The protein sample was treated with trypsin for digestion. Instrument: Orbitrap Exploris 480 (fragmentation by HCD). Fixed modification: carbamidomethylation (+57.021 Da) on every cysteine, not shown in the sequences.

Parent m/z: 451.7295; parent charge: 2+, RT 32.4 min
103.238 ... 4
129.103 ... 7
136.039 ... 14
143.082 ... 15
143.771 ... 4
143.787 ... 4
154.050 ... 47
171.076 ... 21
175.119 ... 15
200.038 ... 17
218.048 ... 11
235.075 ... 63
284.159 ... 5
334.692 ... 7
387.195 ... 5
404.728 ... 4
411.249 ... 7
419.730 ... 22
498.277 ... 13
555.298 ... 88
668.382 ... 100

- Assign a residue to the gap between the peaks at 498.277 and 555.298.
  For a gap of 57.021, the match is glycine (G), with residue mass 57.021.

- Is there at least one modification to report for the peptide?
  Yes, oxidation on M2.

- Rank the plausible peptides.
  SM(ox)LGSHVR (prob. 99%)

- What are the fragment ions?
  171.076: b2-CH4SO, 175.119: y1, 235.075: b2, 284.159: b3-CH4SO, 334.692: y6++, 411.249: y3, 419.730: precursor-CH4SO++, 498.277: y4, 555.298: y5, 668.382: y6

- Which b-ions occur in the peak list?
  b2.

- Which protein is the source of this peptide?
  Galactosyl transferase (pssJ, Q1MD41, Rhizobium johnstonii), residues 186 to 193 (shared; other genes: 15).

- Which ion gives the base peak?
  m/z 668.382 is y6: the last 6 residues (LGSHVR), charge 1+.

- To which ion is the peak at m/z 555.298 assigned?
  m/z 555.298: y5, the last 5 residues (GSHVR), charge 1+.